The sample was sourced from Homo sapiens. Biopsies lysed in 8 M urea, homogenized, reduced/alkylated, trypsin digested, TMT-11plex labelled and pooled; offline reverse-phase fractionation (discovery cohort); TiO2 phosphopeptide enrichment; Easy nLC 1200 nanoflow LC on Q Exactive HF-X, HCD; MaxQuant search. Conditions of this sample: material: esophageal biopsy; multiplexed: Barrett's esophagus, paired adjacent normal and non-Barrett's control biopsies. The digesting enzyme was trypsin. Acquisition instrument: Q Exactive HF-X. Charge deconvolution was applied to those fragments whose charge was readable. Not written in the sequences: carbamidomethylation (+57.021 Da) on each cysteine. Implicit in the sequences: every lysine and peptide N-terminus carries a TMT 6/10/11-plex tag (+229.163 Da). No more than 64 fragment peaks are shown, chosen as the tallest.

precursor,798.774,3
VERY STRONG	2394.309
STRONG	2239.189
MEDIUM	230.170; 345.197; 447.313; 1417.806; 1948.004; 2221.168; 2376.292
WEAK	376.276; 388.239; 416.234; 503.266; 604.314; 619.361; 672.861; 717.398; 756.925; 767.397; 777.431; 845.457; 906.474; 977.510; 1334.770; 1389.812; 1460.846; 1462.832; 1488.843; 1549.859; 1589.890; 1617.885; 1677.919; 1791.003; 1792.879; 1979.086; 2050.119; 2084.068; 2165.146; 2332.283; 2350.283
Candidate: DASTLQSQKAEGTGDAK
Confidence in the match: firm, 99%
Chemical formula: C92[13C]12H175N24[15N]3O36
Explained intensity: 76%
Cleavages seen: 14 of 16
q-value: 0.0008
Taxon: Homo sapiens
Neutral mass: 2393.300 Da
Fragment assignments:
intact tag 230.17
b1 345.20
y1 376.28
a2 388.24
b2 416.23
y2 447.31
b3 503.27
b4 604.31
y4 619.36
b5 717.40
y6 777.43
b6 845.46
y7 906.47
y8 977.51
y9 1334.77
a9 1389.81
b9 1417.81
a10 1460.85
y10 1462.83
b10 1488.84
y11 1549.86
a11 1589.89
b11 1617.89
y12 1677.92
y13 1791.00
b15 1948.00
y15 1979.09
y16 2050.12
precursor 2394.31